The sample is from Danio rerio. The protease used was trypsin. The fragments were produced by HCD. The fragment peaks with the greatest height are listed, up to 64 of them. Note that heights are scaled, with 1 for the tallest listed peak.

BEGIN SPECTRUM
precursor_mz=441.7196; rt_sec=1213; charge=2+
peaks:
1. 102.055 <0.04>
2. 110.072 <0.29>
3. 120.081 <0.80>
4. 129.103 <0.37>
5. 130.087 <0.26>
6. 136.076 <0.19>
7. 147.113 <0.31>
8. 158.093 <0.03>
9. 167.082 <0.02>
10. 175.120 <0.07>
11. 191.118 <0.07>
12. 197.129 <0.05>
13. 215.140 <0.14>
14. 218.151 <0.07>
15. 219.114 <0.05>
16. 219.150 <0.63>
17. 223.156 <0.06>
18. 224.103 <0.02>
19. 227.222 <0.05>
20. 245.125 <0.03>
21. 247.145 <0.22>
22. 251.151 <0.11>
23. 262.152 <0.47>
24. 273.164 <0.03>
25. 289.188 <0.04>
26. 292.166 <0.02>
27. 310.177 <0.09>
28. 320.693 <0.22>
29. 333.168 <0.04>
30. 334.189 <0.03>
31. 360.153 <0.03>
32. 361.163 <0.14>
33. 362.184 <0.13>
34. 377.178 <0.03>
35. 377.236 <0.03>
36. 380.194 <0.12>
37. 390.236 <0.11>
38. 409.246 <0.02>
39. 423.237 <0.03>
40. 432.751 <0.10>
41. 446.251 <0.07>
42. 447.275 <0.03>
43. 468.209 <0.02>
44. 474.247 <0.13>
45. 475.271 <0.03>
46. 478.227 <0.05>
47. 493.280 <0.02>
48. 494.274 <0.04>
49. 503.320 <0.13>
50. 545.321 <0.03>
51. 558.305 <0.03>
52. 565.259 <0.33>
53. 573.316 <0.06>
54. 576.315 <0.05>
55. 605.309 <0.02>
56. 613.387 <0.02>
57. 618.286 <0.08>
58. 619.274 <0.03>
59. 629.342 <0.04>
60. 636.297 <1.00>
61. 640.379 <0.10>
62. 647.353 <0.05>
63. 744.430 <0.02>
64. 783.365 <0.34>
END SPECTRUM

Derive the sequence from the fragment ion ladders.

For the precursor at m/z 441.7196 in charge state 2+, the neutral mass is 881.425 Da.

y series from the C-terminal end, starting value H2O + H+ (19.018):
y1 175.120: +156.102 = R
y2 262.152: +87.032 = S
y3 377.178: +115.026 = D
y4 478.227: +101.049 = T
y5 565.259: +87.032 = S
y6 636.297: +71.038 = A
y7 783.365: +147.068 = F
From the final y ion to the whole peptide (MH+): 99.07 = V

This spectrum was matched to VFASTDSR, which has a computed mass of 881.424 Da.

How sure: 0.99
Fragment assignments: 636.297 is y6, 120.081 is imm F, 219.150 is a2, 262.152 is y2, 783.365 is y7, 565.259 is y5, 247.145 is b2, 618.286 is y6-H2O, 191.118 is int FA-CO, 175.120 is y1, 478.227 is y4, 219.114 is int FA, 158.093 is y1-NH3, 619.274 is y6-NH3, 377.178 is y3, 245.125 is y2-NH3, 360.153 is y3-NH3
Probably co-isolated: ELHITAAK, charge 2, m/z 441.76; its peaks: 147.113 is y1, 218.151 is y2, 289.188 is y3, 380.194 is b3, 390.236 is y4, 493.280 is b4, 503.320 is y5, 640.379 is y6